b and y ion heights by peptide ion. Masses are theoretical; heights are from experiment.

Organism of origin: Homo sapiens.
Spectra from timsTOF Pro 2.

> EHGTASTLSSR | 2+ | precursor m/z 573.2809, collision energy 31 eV
[822.432]=999 [y8] | [879.453]=482 [y9] | [462.267]=464 [y4] | [684.295]=419 [b7] | [267.109]=232 [b2] | [324.130]=214 [b3]
[650.347]=214 [y6] | [721.384]=214 [y7] | [349.183]=187 [y3] | [563.315]=178 [y5]

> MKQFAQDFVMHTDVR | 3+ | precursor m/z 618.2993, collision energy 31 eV
[314.164]=999 [y5^2] | [389.214]=568 [y3] | [1119.525]=542 [y9] | [627.321]=474 [y5] | [758.361]=327 [y6] | [861.425]=310 [y14^2]
[1004.498]=276 [y8] | [274.187]=129 [y2]

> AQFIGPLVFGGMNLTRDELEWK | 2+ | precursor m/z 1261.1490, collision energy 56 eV
[462.235]=999 [y3] | [347.171]=573 [b3] | [973.551]=506 [b9] | [1548.748]=480 [y13] | [517.277]=373 [b5] | [1087.594]=333 [b11]
[1695.816]=133 [y14]

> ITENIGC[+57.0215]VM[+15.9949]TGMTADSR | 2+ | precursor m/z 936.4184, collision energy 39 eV
[571.309]=999 [b5] | [549.263]=837 [y5] | [887.429]=810 [b8] | [448.215]=756 [y4] | [1084.476]=635 [y10] | [680.303]=621 [y6]
[1323.574]=540 [b12] | [985.408]=513 [y9] | [628.330]=459 [b6] | [1301.528]=446 [y12] | [262.151]=405 [y2] | [458.225]=338 [b4]
[737.325]=338 [y7] | [838.372]=338 [y8] | [1244.507]=149 [y11]

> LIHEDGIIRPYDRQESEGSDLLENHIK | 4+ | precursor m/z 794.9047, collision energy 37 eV
[1156.051]=999 [b20^2] | [1065.509]=874 [y18^2] | [524.301]=856 [b9^2] | [891.493]=660 [b8] | [511.299]=642 [y4] | [1333.656]=642 [b23^2]
[493.277]=535 [b4] | [640.341]=500 [y5] | [866.509]=375 [y7] | [260.197]=178 [y2]

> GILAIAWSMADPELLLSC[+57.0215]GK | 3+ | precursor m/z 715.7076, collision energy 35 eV
[355.234]=999 [b4] | [451.197]=712 [y4] | [508.776]=632 [y9^2] | [1131.571]=620 [y10] | [204.134]=574 [y2] | [677.365]=574 [y6]
[564.281]=494 [y5] | [539.355]=390 [b6] | [364.165]=321 [y3] | [284.197]=310 [b3] | [1016.544]=299 [y9] | [566.289]=264 [y10^2]
[1129.571]=264 [b11] | [790.449]=253 [y7] | [812.466]=253 [b8] | [1202.609]=241 [y11] | [919.492]=115 [y8]

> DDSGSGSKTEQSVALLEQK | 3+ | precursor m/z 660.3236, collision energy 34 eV
[831.439]=999 [y16^2] | [874.955]=971 [y17^2] | [275.171]=957 [y2] | [802.928]=816 [y15^2] | [630.382]=774 [y5] | [701.419]=647 [y6]
[517.298]=506 [y4] | [687.385]=338 [y12^2] | [964.385]=281 [b10] | [800.488]=183 [y7] | [1144.621]=155 [y10]

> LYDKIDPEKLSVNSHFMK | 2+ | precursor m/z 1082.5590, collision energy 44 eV
[649.313]=999 [y5] | [974.483]=853 [b8] | [949.456]=603 [y8] | [748.388]=541 [b6] | [562.281]=437 [y4] | [633.361]=229 [b5]
[1416.730]=208 [y12]

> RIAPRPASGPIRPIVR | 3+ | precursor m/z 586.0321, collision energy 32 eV
[453.767]=999 [b9^2] | [484.324]=902 [y4] | [270.192]=655 [b2] | [454.295]=634 [y8^2] | [297.695]=623 [b5^2] | [341.230]=440 [b3]
[849.505]=440 [b8] | [791.489]=419 [b15^2] | [274.187]=408 [y2] | [502.293]=398 [b10^2] | [708.433]=398 [y13^2] | [753.509]=269 [y6]
[594.383]=236 [b5] | [640.425]=236 [y5] | [558.835]=118 [b11^2] | [581.856]=118 [y11^2] | [800.494]=118 [y15^2] | [1162.705]=107 [y11]

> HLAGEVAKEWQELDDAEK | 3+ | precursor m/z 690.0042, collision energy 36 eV
[690.330]=999 [y6] | [347.193]=717 [y3] | [625.320]=640 [b11^2] | [896.929]=595 [b16^2] | [567.259]=572 [y9^2] | [276.155]=564 [y2]
[746.383]=526 [b13^2] | [577.246]=519 [y5] | [731.346]=427 [y12^2] | [508.251]=412 [b5] | [1249.632]=397 [b11] | [678.357]=389 [b7]
[695.828]=389 [y11^2] | [607.320]=374 [b6] | [1133.511]=366 [y9] | [935.495]=359 [b9] | [947.432]=359 [y8] | [251.150]=336 [b2]
[1262.554]=336 [y10] | [909.431]=328 [y16^2] | [322.187]=320 [b3] | [861.410]=320 [b15^2] | [965.973]=320 [y17^2] | [803.897]=297 [b14^2]
[1390.649]=275 [y11] | [462.219]=168 [y4] | [689.841]=168 [b12^2] | [561.291]=160 [b10^2] | [819.373]=107 [y7] | [468.251]=76 [b9^2]
[1689.797]=76 [y14]

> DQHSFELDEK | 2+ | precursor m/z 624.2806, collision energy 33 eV
[381.152]=999 [b3] | [867.409]=919 [y7] | [391.182]=807 [y3] | [633.309]=791 [y5] | [468.184]=551 [b4] | [276.155]=448 [y2]
[972.406]=376 [b8] | [780.377]=336 [y6] | [1004.468]=320 [y8] | [744.295]=256 [b6] | [857.379]=200 [b7] | [244.093]=176 [b2]
[504.266]=136 [y4] | [615.252]=80 [b5]

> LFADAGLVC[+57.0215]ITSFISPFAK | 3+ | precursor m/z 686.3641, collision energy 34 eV
[462.271]=999 [y4] | [997.535]=599 [y9] | [549.303]=565 [y5] | [261.160]=523 [b2] | [1110.619]=441 [y10] | [662.387]=358 [y6]
[688.366]=282 [b7] | [787.435]=241 [b8] | [947.466]=214 [b9] | [1248.629]=207 [b12] | [809.456]=158 [y7] | [1692.867]=158 [b16]
[1270.650]=145 [y11] | [575.282]=83 [b6] | [365.218]=69 [y3] | [896.488]=69 [y8] | [1060.550]=69 [b10]

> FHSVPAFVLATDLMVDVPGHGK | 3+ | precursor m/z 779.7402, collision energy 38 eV
[285.135]=999 [b2] | [585.819]=608 [b11^2] | [808.431]=591 [y8] | [726.879]=565 [y14^2] | [699.874]=556 [b13^2] | [372.167]=513 [b3]
[594.336]=460 [y6] | [535.295]=452 [b10^2] | [939.472]=452 [y9] | [885.462]=434 [b8] | [786.393]=426 [b7] | [499.777]=417 [b9^2]
[1339.667]=417 [y13] | [495.267]=382 [y5] | [885.466]=374 [y17^2] | [471.235]=356 [b4] | [709.363]=304 [y7] | [1398.742]=278 [b13]
[568.288]=261 [b5] | [1052.556]=261 [y10] | [639.325]=226 [b6] | [1529.782]=226 [b14] | [1285.658]=217 [b12] | [933.993]=209 [y18^2]
[1268.630]=96 [y12] | [443.235]=87 [b8^2] | [1069.583]=87 [b10]

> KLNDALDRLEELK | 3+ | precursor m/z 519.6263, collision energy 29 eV
[649.341]=999 [b11^2] | [601.325]=819 [y10^2] | [471.256]=775 [b4] | [260.197]=752 [y2] | [658.346]=752 [y11^2] | [1015.578]=741 [y8]
[770.404]=707 [b7] | [518.282]=674 [y4] | [714.888]=651 [y12^2] | [902.494]=629 [y7] | [1201.642]=629 [y10] | [520.298]=618 [b9^2]
[242.186]=561 [b2] | [543.811]=539 [y9^2] | [584.820]=539 [b10^2] | [1297.675]=438 [b11] | [1315.685]=314 [y11] | [655.377]=303 [b6]
[1086.615]=292 [y9] | [705.883]=281 [b12^2] | [542.293]=225 [b5] | [631.366]=146 [y5]